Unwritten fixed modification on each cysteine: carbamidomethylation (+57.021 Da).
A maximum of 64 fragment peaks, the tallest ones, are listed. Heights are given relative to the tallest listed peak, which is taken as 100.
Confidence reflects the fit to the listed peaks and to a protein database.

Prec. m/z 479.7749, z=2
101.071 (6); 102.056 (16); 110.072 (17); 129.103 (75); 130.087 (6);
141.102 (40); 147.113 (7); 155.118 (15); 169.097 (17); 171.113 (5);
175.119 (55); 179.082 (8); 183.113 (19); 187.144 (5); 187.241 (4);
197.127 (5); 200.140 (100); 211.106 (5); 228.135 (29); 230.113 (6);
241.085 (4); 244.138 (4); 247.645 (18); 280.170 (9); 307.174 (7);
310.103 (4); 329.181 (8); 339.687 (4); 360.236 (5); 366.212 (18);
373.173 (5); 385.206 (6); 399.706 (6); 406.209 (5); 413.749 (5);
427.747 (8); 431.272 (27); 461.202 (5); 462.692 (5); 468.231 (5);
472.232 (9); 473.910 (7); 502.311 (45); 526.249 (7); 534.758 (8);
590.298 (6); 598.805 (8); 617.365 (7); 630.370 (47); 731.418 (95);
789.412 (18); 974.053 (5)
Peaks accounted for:
ion	m/z
Q immonium	101.071
y1	175.119
a2	200.140
b2-NH3	211.106
b2	228.135
TQ internal	230.113
y6-NH3 2+	307.174
b3	329.181
y3	360.236
y7 2+	366.212
y8-H2O 2+	413.749
y4	431.272
y5	502.311
y6	630.370
y7	731.418
Likeliest peptide: NLTQAAGKR (prob. 99%)
PTMs: none
Elemental formula: C39H71N15O13
Precursor mass error: -0.3 ppm
Cleavages seen: 6 of 8
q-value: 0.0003
Neutral mass: 957.535 Da

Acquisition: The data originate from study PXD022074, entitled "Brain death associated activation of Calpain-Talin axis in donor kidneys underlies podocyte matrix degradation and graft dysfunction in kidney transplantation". This one is from Homo sapiens. The sample: run type: fraction series; material: kidney cortex biopsy, pooled; fraction: gel slice 13. The digesting enzyme was trypsin. Mass spectrometer: Q Exactive HF.